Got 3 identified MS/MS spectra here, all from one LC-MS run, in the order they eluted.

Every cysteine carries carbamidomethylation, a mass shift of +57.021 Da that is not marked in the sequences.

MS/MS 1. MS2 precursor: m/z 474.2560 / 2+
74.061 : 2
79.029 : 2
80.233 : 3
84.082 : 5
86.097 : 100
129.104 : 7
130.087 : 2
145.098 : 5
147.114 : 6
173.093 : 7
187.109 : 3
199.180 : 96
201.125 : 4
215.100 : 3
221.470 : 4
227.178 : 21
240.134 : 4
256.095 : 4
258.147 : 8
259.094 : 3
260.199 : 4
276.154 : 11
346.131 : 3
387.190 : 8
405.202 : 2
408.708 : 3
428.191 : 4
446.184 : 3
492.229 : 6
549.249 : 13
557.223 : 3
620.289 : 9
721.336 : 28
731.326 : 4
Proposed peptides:
1. LITAGSEEK (99%)
Mods: none
Matched intensity: 86%
Marked peaks:
74.061 : 2 (imm. T)
79.029 : 2 (n/a)
80.233 : 3 (n/a)
84.082 : 5 (imm. K-NH3)
86.097 : 100 (imm. L/I)
129.104 : 7 (n/a)
130.087 : 2 (y1-NH3)
145.098 : 5 (TA-CO internal)
147.114 : 6 (y1)
173.093 : 7 (TA internal)
187.109 : 3 (n/a)
199.180 : 96 (a2)
201.125 : 4 (n/a)
215.100 : 3 (n/a)
221.470 : 4 (n/a)
227.178 : 21 (b2)
240.134 : 4 (n/a)
256.095 : 4 (n/a)
258.147 : 8 (y2-H2O)
259.094 : 3 (EE internal)
260.199 : 4 (n/a)
276.154 : 11 (y2)
346.131 : 3 (n/a)
387.190 : 8 (y3-H2O)
405.202 : 2 (y3)
408.708 : 3 (y8-H2O++)
428.191 : 4 (n/a)
446.184 : 3 (n/a)
492.229 : 6 (y4)
549.249 : 13 (y5)
557.223 : 3 (n/a)
620.289 : 9 (y6)
721.336 : 28 (y7)
731.326 : 4 (n/a)

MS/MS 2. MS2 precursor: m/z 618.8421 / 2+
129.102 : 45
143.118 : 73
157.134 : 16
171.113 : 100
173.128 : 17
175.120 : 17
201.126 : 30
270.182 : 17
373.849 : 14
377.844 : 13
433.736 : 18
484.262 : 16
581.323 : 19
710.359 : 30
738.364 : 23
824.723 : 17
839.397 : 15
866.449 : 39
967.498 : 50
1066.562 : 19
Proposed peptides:
1. AVVTGVEMFRK (99%)
Mods: none
Matched intensity: 72%
Marked peaks:
129.102 : 45 (y1-H2O)
143.118 : 73 (a2)
157.134 : 16 (n/a)
171.113 : 100 (b2)
173.128 : 17 (n/a)
175.120 : 17 (n/a)
201.126 : 30 (n/a)
270.182 : 17 (b3)
373.849 : 14 (n/a)
377.844 : 13 (n/a)
433.736 : 18 (y7++)
484.262 : 16 (y8++)
581.323 : 19 (y4)
710.359 : 30 (y5)
738.364 : 23 (n/a)
824.723 : 17 (n/a)
839.397 : 15 (n/a)
866.449 : 39 (y7)
967.498 : 50 (y8)
1066.562 : 19 (y9)

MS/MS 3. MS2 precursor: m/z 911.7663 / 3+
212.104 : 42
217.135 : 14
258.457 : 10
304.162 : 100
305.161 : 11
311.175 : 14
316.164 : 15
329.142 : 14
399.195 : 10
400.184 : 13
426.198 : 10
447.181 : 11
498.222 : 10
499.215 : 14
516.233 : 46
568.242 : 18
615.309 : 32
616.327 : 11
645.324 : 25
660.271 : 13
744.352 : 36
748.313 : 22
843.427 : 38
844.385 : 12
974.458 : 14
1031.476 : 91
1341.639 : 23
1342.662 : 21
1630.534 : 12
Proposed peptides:
1. AGAEAANYPFATIDPNVGMVEVPDER (90%)
Mods: none
Matched intensity: 80%
Marked peaks:
212.104 : 42 (PN internal)
217.135 : 14 (n/a)
258.457 : 10 (n/a)
304.162 : 100 (y2)
305.161 : 11 (n/a)
311.175 : 14 (n/a)
316.164 : 15 (PFA internal)
329.142 : 14 (b4)
399.195 : 10 (n/a)
400.184 : 13 (b5)
426.198 : 10 (DPNV internal)
447.181 : 11 (n/a)
498.222 : 10 (y4-H2O)
499.215 : 14 (y4-NH3)
516.233 : 46 (y4)
568.242 : 18 (b7-NH3)
615.309 : 32 (y5)
616.327 : 11 (n/a)
645.324 : 25 (PFATID internal)
660.271 : 13 (n/a)
744.352 : 36 (y6)
748.313 : 22 (b8)
843.427 : 38 (y7)
844.385 : 12 (n/a)
974.458 : 14 (y8)
1031.476 : 91 (y9)
1341.639 : 23 (y12)
1342.662 : 21 (n/a)
1630.534 : 12 (n/a)

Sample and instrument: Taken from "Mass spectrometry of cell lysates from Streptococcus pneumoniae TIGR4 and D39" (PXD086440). Species in the dataset: Streptococcus pneumoniae TIGR4 and Streptococcus pneumoniae D39. Cell lysates of Streptococcus pneumoniae strains TIGR4, a TIGR4 prp deletion mutant and D39 were fractionated by size-exclusion chromatography to identify an unknown protease. Protein bands from SDS-PAGE of the collected fractions were excised and identified by LC-MS/MS. Filtered lysates separated on Superdex 75 SEC; fractions 4-5 concentrated (10 kDa cutoff), run on 12% SDS-PAGE, Coomassie-stained bands excised and trypsin-digested; LC-MS/MS on Q Exactive HF. Experimental condition: strain: D39; genotype: wild type; material: cell lysate; extract: size-exclusion fractions 4-5, >10 kDa, SDS-PAGE band. Digestion protease: trypsin. Note that the instrument was Q Exactive HF.